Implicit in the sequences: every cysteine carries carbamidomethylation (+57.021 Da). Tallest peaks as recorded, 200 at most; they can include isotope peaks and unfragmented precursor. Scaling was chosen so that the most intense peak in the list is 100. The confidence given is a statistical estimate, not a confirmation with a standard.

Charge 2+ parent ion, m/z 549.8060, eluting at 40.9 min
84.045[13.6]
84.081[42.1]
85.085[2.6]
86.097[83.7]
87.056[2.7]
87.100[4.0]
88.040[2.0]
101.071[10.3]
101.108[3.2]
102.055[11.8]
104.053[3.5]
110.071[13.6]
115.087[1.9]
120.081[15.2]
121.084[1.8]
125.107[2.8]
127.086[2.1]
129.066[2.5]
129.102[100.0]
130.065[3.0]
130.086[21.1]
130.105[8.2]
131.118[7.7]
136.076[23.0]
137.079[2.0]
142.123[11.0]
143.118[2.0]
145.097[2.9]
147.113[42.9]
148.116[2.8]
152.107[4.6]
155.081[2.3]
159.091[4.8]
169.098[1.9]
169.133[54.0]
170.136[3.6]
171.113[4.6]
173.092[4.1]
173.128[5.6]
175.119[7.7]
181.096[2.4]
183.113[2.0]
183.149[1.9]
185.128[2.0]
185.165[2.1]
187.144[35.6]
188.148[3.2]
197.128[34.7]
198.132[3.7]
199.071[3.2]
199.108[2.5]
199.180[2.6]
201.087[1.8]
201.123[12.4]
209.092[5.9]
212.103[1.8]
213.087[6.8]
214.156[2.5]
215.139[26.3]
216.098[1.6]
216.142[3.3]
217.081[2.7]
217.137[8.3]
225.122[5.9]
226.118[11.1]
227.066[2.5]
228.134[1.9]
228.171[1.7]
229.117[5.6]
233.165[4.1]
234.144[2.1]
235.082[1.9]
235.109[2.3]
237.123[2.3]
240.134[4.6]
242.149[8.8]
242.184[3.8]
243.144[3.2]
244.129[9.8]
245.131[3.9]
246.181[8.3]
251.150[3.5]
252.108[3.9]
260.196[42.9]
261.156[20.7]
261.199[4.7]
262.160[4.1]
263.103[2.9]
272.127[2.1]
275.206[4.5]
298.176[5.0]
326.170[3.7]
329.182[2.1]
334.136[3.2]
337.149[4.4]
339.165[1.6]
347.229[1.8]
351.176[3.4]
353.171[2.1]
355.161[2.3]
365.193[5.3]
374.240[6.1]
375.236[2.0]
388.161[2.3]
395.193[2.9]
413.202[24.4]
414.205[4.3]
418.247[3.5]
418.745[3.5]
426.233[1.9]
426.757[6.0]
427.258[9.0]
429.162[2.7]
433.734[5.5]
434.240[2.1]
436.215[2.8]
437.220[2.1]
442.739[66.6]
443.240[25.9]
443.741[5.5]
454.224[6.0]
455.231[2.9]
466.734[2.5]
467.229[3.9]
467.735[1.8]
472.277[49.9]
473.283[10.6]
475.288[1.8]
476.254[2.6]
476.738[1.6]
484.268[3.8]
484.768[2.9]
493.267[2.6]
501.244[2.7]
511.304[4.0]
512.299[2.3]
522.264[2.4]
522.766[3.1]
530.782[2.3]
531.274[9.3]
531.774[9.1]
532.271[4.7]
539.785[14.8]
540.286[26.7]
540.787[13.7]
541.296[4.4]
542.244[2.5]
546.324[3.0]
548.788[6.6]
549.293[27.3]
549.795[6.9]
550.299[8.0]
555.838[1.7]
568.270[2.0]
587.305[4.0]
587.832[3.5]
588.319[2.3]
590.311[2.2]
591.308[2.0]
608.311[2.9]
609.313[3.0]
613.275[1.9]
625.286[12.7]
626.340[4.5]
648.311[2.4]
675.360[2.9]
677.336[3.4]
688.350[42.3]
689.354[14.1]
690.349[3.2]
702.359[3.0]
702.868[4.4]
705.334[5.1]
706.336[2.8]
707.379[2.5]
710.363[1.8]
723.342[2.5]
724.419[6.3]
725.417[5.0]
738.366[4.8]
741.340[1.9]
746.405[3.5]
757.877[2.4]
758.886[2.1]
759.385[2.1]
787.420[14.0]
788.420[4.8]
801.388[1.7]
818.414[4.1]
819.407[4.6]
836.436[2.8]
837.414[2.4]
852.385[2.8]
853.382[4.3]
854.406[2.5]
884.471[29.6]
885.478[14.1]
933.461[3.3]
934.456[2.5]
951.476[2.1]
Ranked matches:
1) LTPVTDPDLK (0.99)
Mods: none
Formula: C49H83N11O17
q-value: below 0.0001
Neutral mass: 1097.597 Da
Assignments:
m/z 84.081: imm K-17
m/z 85.085: imm K-17 iso1
m/z 86.097: imm L/I
m/z 87.100: imm L/I iso1
m/z 88.040: imm D
m/z 101.108: imm K
m/z 129.102: y1-18
m/z 130.086: y1-17
m/z 130.105: y1-18 iso1
m/z 147.113: y1
m/z 148.116: y1 iso1
m/z 171.113: internal TP-28
m/z 173.128: internal VT-28
m/z 181.096: internal TP-18
m/z 183.113: internal VT-18
m/z 187.144: a2
m/z 188.148: a2 iso1
m/z 197.128: b2-18
m/z 198.132: b2-18 iso1
m/z 199.071: internal TD-18
m/z 199.108: internal TP
m/z 201.123: internal VT
m/z 213.087: internal DP
m/z 215.139: b2
m/z 216.142: b2 iso1
m/z 217.081: internal TD
m/z 229.117: internal DL
m/z 242.184: y2-18
m/z 260.196: y2
m/z 261.199: y2 iso1
m/z 298.176: internal TPV
m/z 326.170: internal PDL
m/z 413.202: internal PVTD
m/z 414.205: internal PVTD iso1
m/z 429.162: internal TDPD
m/z 433.734: y8-18^2
m/z 434.240: y8-18^2 iso1
m/z 442.739: y8^2
m/z 443.240: y8^2 iso1
m/z 443.741: y8^2 iso2
m/z 472.277: y4
m/z 473.283: y4 iso1
m/z 493.267: y9^2
m/z 541.296: precursor-17^2
m/z 587.305: y5
m/z 625.286: internal PVTDPD
m/z 688.350: y6
m/z 689.354: y6 iso1
m/z 787.420: y7
m/z 788.420: y7 iso1
m/z 884.471: y8
m/z 885.478: y8 iso1

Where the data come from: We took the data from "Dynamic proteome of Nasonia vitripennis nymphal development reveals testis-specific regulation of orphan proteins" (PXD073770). Sample origin: Nasonia vitripennis. The digesting enzyme was trypsin. The measurements were made on Q Exactive HF.